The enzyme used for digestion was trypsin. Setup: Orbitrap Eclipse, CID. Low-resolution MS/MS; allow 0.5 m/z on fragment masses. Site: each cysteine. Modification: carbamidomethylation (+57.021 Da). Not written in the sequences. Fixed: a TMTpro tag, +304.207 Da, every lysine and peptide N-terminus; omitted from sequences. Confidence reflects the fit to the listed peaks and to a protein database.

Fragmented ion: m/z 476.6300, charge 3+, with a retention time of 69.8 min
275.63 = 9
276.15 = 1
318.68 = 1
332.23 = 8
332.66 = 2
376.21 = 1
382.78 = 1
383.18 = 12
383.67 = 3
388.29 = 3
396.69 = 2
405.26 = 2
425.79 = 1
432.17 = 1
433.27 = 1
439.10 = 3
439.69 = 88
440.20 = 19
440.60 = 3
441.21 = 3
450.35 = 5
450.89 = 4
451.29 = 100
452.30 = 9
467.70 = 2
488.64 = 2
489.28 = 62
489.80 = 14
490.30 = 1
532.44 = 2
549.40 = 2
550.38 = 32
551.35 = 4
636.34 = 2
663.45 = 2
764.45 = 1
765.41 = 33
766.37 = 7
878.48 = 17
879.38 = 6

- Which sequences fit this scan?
  APYELVK, probability 0.99

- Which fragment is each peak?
  275.63 = y2++, 332.23 = y3++, 383.18 = b4++, 439.69 = b5++, 451.29 = y1, 452.30 = y1 M+1, 489.28 = b6++, 550.38 = y2, 551.35 = y2 M+1, 663.45 = y3, 765.41 = b4, 766.37 = b4 M+1, 878.48 = b5, 879.38 = b5 M+1

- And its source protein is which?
  Pyridoxal 5'-phosphate synthase subunit PdxS (pdxS, A0A291Q494), residues 201 to 207.

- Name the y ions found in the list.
  y1, y2 and y3.

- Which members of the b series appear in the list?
  b4, b5 and b6.